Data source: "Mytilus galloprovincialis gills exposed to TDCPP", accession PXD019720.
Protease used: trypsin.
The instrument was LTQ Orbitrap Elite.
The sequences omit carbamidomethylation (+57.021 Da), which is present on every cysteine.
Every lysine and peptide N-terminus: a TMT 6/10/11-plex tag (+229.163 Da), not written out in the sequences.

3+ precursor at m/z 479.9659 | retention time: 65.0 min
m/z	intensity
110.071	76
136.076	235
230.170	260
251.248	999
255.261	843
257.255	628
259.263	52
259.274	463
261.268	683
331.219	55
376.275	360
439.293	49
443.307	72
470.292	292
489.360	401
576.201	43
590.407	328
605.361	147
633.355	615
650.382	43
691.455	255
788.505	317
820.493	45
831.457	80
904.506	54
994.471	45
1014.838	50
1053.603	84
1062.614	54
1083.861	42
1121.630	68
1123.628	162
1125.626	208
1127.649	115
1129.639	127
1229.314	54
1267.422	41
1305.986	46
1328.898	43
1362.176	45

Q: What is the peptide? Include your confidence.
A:
1. TRYPTTLK [secure, 99%]

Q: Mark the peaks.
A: b3-NH3 = 633.355; y2 = 489.360; y1 = 376.275; y3 = 590.407; y5 = 788.505; b2-NH3 = 470.292; tag ion = 230.170; y4 = 691.455; imm Y = 136.076; b5-NH3 = 831.457; b1 = 331.219; b7 = 1062.614; b3 = 650.382

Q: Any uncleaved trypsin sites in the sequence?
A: 1 in total, after R2.

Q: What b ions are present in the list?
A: b1, b3 and b7.

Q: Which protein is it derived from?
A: Tektin (MGAL_10B089700, A0A8B6FPY5), residues 437 to 444.

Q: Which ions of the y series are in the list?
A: y1, y2, y3, y4 and y5.